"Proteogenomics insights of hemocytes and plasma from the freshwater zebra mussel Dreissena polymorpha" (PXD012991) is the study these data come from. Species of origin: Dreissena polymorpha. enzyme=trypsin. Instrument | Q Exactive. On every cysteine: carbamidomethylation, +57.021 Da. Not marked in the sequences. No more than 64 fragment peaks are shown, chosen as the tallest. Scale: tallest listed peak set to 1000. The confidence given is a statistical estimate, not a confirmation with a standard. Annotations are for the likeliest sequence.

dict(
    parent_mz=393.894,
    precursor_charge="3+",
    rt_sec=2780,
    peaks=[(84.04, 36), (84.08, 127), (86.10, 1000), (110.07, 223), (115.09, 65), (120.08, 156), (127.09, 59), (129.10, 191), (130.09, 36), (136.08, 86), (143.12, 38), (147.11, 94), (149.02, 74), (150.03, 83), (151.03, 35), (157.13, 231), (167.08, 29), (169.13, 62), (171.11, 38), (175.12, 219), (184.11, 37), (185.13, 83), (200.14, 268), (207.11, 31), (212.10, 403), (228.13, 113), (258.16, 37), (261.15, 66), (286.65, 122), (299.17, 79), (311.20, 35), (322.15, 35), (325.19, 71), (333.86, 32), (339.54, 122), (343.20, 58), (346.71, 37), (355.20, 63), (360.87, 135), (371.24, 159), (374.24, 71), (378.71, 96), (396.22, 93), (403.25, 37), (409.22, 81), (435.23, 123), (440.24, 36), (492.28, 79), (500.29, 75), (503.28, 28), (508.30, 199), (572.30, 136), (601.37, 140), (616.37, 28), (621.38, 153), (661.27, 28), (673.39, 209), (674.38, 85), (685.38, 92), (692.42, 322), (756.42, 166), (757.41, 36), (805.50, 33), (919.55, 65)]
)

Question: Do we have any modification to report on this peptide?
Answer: Yes. Modification entry: oxidation on M9.

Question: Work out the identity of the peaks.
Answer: immonium L/I 86.10; immonium H 110.07; a2 169.13; y1 175.12; y2-CH4SO 258.16; y4++ 286.65; int(NIA) 299.17; y5-CH4SO++ 311.20; y2 322.15; int(PNI) 325.19; y5++ 343.20; y6-CH4SO++ 346.71; y9+++ 360.87; y3-CH4SO 371.24; y6++ 378.71; int(PNIA) 396.22; y3 435.23; y8++ 492.28; b9++ 503.28; y4-CH4SO 508.30; y4 572.30; y5-CH4SO 621.38; y5 685.38; y6-CH4SO 692.42; y6 756.42; y7-CH4SO 805.50; y8-CH4SO 919.55

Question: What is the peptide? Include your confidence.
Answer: VPNIAIHLM(+15.99)R
Estimated probability: 99%